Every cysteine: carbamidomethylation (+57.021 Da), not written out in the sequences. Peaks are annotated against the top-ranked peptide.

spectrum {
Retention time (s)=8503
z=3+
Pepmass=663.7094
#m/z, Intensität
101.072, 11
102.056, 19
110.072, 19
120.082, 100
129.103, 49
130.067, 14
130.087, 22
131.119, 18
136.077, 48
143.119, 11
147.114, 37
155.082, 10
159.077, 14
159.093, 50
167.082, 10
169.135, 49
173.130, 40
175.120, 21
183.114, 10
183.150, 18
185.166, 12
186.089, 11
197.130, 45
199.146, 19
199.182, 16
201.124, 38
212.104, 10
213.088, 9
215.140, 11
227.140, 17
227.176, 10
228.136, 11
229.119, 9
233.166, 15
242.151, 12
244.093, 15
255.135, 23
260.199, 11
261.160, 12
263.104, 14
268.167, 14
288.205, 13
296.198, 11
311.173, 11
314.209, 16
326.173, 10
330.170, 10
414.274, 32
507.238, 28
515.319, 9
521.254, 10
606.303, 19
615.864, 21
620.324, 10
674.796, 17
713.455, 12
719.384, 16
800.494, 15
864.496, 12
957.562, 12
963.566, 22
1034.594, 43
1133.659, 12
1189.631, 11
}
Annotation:
ion	m/z
y1 +K	147.114
y6	713.455
y7 +S	800.494
b2 +IQ	242.151
b10	1189.631
y1-H2O	129.103
y1-NH3	130.087
b3-H2O	311.173
SIL-H2O internal	296.198
SIL internal	314.209
PDL internal	326.173
immonium Q	101.072
immonium F	120.082
immonium W	159.093
Candidates:
1) IQSILFVDSWSPDLLKK (likely)

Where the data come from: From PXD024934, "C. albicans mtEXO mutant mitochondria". The sample derives from Candida albicans. The sample: material: isolated mitochondria; extract: FASP trypsin digest. Peptides were produced with trypsin as the protease. Instrument: LTQ Orbitrap Elite, HCD.